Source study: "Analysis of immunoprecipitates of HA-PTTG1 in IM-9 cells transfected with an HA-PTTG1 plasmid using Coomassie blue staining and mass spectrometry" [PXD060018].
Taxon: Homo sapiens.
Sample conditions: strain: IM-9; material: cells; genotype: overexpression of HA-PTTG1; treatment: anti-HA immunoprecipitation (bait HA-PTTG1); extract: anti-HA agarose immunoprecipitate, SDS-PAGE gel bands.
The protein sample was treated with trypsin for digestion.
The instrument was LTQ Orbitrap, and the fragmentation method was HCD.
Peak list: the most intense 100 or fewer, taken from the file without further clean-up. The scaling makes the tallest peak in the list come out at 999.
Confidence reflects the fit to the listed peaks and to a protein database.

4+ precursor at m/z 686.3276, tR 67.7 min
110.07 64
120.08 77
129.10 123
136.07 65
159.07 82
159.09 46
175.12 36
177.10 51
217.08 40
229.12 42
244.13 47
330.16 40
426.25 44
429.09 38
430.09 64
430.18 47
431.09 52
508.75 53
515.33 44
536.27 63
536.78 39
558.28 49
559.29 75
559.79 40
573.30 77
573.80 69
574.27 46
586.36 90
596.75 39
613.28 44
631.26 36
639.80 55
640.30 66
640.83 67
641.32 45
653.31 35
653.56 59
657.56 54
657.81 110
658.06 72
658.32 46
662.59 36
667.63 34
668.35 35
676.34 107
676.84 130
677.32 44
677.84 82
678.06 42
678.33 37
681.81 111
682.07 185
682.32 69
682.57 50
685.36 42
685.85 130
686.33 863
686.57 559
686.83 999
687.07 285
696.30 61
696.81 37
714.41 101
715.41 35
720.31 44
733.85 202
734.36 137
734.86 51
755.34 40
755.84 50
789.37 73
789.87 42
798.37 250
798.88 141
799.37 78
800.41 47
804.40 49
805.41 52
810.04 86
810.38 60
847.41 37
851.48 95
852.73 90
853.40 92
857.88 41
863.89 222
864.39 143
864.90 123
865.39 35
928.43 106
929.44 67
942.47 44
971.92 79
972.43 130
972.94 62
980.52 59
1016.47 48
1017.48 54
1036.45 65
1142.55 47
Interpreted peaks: 175.12 [y_1 +R], 515.33 [y_4 +NLL], 586.36 [y_5 +A], 714.41 [y_6 +Q], 851.48 [y_7 +H], 426.25 [y_7^2+], 980.52 [y_8 +E], 559.29 [y_9^2+ +H], 640.83 [y_10^2+ +Y], 676.34 [y_11^2+ +A], 733.85 [y_12^2+ +D], 798.37 [y_13^2+ +E], 863.89 [y_14^2+ +M], 928.43 [y_15^2+ +E], 971.92 [y_16^2+ +S], 1036.45 [y_17^2+ +E], 810.04 [y_20^3+ +DKL], 852.73 [y_21^3+ +K], 657.56 [y_22^4+ +A], 430.18 [b_4], 558.28 [b_5 +K], 800.41 [b_7 +LE], 1016.47 [b_9 +SE], 508.75 [b_9^2+], 574.27 [b_10^2+ +M], 696.30 [b_12^2+ +ED], 631.26 [b_16^3+], 789.37 [y_13-18^2+], 159.07 [a_2], 681.81 [precursor-18^4+], 682.07 [precursor-17^4+], 217.08 [int(ES)], 244.13 [int(KD)], 330.16 [int(LES)], 110.07 [Imm-H], 136.07 [Imm-Y], 559.79 [y_9^2+ 13C], 641.32 [y_10^2+ 13C], 657.81 [y_22^4+ 13C], 658.06 [y_22^4+ 13C2], 676.84 [y_11^2+ 13C], 682.32 [precursor-17^4+ 13C], 682.57 [precursor-17^4+ 13C2], 696.81 [b_12^2+ 13C], 734.36 [y_12^2+ 13C], 734.86 [y_12^2+ 13C2], 789.87 [y_13-18^2+ 13C], 798.88 [y_13^2+ 13C], 799.37 [y_13^2+ 13C2], 810.38 [y_20^3+ 13C], 864.39 [y_14^2+ 13C], 864.90 [y_14^2+ 13C2], 972.43 [y_16^2+ 13C], 972.94 [y_16^2+ 13C2], 1017.48 [b_9 13C]
Proposed peptide: DAKDKLESEMEDAYHEHQANLLR (0.99)
Modified residues: none
Error: +3.6 ppm
Backbone bonds with an ion: 20 of 22
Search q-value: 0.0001
Taxon: Homo sapiens
Measured neutral mass: 2741.281 Da
Residues the ladder does not order: N20-L22